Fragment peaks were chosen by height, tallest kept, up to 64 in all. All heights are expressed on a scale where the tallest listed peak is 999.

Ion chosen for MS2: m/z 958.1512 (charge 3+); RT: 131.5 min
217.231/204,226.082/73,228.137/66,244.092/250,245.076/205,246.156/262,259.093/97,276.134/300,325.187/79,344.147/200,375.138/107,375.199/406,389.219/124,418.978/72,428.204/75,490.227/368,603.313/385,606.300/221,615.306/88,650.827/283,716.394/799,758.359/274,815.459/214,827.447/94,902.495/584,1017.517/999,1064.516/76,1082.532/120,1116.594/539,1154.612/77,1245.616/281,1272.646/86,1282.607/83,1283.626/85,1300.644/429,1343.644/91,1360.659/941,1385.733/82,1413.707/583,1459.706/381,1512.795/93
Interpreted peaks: 246.156: y2 | 375.199: y3 | 490.227: y4 | 603.313: y5 | 716.394: y6 | 815.459: y7 | 902.495: y8 | 1017.517: y9 | 1116.594: y10 | 1245.616: y11 | 1360.659: y12 | 1459.706: y13 | 244.092: b2 | 375.138: b3 | 758.359: b6 | 428.204: b7²⁺ | 1082.532: b9 | 615.306: b10²⁺ | 1300.644: b11 | 650.827: b11²⁺ | 1413.707: b12 | 1512.795: b13 | 1343.644: y12-NH3 | 226.082: b2-H2O | 1064.516: b9-H2O | 606.300: b10-H2O²⁺ | 1283.626: b11-NH3 | 1272.646: a11 | 1385.733: a12 | 245.076: internal DE | 325.187: internal PLN | 344.147: internal VDE
Best candidate: ENMVQRPLNFALVDEVDSVLIDEAR (0.99)
Mods: none
Molecular formula: C124H202N34O42S
Monoisotopic mass: 2871.4437 Da
Precursor mass error: -4.1 ppm
Cleavages seen: 19 of 24
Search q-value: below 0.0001
Residues the ladder does not order: E1-N2, V4-R6, L8-N9, A24-R25

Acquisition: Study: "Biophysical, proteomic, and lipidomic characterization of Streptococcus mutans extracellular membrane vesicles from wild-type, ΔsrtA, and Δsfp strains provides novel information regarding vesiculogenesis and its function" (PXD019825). The specimen is from Streptococcus mutans serotype C. Conditions of this sample: material: cytoplasmic membrane; medium: Terleckyj defined medium; genotype: sfp deletion. Peptides were generated by digestion with trypsin. Instrument | Q Exactive HF.